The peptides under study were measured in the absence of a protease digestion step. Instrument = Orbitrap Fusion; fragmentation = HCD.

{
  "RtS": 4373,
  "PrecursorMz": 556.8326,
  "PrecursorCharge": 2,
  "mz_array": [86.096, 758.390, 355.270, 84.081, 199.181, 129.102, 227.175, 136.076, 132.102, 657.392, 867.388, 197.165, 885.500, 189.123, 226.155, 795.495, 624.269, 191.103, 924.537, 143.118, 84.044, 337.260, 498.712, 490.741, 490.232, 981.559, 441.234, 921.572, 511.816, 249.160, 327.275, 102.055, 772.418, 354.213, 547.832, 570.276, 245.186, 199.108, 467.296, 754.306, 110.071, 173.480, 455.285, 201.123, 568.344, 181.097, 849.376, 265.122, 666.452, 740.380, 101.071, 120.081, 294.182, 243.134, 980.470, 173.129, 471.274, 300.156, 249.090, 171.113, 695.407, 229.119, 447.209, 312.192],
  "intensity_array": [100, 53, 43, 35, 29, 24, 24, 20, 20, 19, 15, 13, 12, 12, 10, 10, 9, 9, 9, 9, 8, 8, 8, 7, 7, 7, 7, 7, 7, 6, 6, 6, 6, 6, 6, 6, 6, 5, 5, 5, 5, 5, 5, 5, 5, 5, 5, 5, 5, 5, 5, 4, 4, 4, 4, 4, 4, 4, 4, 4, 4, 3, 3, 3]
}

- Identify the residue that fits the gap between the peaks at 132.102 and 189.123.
  Gap 57.021: glycine (G), residue mass 57.021.

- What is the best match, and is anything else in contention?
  {"KIIPTLEEGL": "99%"}

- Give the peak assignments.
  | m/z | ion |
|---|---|
| 84.044 | immonium E-H2O |
| 84.081 | immonium K-NH3 |
| 86.096 | immonium L/I |
| 102.055 | immonium E |
| 132.102 | y1 |
| 171.113 | y2-H2O |
| 181.097 | int(PT-H2O) |
| 189.123 | y2 |
| 199.108 | int(PT) |
| 243.134 | int(LE) |
| 294.182 | int(IPT-H2O) |
| 300.156 | y3-H2O |
| 312.192 | int(IPT) |
| 327.275 | a3 |
| 337.260 | b3-H2O |
| 355.270 | b3 |
| 441.234 | int(PTLE) |
| 447.209 | y4 |
| 570.276 | int(PTLEE) |
| 666.452 | b6 |
| 740.380 | y7-H2O |
| 758.390 | y7 |
| 795.495 | b7 |
| 924.537 | b8 |
| 981.559 | b9 |
Another precursor seems to contribute: LLLDPKQLTA (2+), giving y2 191.103, b2 227.175, b4 455.285, y6 657.392, y7 772.418, y8 885.500, b8 921.572